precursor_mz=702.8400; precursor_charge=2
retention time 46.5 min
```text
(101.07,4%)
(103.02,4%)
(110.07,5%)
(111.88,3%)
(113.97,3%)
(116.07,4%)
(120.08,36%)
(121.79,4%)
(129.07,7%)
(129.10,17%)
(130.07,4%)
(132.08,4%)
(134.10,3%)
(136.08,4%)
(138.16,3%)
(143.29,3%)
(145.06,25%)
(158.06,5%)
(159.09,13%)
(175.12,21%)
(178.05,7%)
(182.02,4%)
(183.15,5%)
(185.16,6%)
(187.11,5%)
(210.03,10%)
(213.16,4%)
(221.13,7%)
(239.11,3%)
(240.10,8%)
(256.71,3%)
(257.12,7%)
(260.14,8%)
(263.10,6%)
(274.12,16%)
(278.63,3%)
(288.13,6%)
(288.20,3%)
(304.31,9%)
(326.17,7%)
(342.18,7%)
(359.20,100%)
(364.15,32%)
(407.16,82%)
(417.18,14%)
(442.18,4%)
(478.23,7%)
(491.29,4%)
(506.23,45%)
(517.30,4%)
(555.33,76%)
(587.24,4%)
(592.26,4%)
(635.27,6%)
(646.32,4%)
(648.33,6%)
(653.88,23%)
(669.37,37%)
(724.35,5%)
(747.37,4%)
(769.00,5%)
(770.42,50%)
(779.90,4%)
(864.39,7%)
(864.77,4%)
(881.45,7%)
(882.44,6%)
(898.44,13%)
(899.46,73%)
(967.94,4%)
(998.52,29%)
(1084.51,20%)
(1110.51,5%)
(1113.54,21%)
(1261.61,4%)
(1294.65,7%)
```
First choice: (+43.01)-TFDVETNPVPSR
ID confidence: very strong, 99%
Modified residues: carbamylation on the N-terminus
Calculated monoisotopic mass: 1403.6681 Da
Protein: Zinc finger protein 12 (ZNF12, P17014)
Organism: Homo sapiens
Precursor neutral mass: 1403.665 Da
Interpreted peaks: 359.20 -> y3; 407.16 -> b3; 555.33 -> y5; 899.46 -> y8; 770.42 -> y7; 506.23 -> b4; 669.37 -> y6; 120.08 -> immonium F; 998.52 -> y9; 145.06 -> b1; 175.12 -> y1; 1113.54 -> y10; 274.12 -> b2-H2O; 478.23 -> a4; 342.18 -> y3-NH3; 881.45 -> y8-H2O; 263.10 -> int. FD; 882.44 -> y8-NH3; 635.27 -> b5

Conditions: The sample analysed here came from Homo sapiens. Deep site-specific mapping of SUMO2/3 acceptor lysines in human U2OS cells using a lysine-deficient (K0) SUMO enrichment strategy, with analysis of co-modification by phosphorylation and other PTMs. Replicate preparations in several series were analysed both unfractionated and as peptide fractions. Sample conditions: strain: U2OS; material: cells; method: Q Exactive HF; fraction: F2. The sample was digested using trypsin. Fragmentation by HCD.